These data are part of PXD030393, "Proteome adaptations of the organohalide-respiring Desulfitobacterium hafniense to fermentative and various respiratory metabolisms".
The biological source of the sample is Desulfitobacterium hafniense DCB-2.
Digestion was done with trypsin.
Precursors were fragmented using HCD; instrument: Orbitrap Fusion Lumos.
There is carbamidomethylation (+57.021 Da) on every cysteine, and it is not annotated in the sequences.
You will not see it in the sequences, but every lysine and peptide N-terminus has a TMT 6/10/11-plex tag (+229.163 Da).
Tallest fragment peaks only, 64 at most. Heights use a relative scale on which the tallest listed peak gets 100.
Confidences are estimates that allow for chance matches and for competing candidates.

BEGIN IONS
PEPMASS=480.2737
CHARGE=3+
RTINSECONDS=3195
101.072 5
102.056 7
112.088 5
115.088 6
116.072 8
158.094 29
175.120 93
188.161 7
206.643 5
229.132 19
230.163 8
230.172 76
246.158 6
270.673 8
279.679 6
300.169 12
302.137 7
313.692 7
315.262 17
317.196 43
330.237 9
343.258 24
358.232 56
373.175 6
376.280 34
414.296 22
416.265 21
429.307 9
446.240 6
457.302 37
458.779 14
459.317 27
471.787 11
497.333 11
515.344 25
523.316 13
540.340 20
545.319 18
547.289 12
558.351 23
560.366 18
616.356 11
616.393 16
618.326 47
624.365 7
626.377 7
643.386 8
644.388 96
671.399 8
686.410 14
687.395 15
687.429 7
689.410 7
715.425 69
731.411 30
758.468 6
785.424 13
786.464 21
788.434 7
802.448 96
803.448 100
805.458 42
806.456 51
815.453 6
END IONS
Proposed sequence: QVTQETM[Oxidation]K (prob. 99%)
Mods: oxidation on M7; Elemental formula: C55[13C]8H109N13[15N]2O20S; Theoretical neutral mass: 1437.7903 Da; Bond coverage: 7 of 7; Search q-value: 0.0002; From protein: Tryptophan--tRNA ligase (Dhaf_3426, B8FPL2); Position in protein: 310-317; Organism: Desulfitobacterium hafniense; Measured neutral mass: 1437.799 Da; Order not fixed by the main ion series: none
Annotated peaks: imm Q (101.072), imm E (102.056), whole tag (230.172), a_1 (330.237), b_1 (358.232), y_1 (376.280), a_2 (429.307), b_2 (457.302), y_2-CH4SO (459.317), y_2 (523.316), b_3-H2O (540.340), b_3 (558.351), y_3-CH4SO (560.366), y_3 (624.365), b_4 (686.410), y_4-CH4SO (689.410), b_5 (815.453)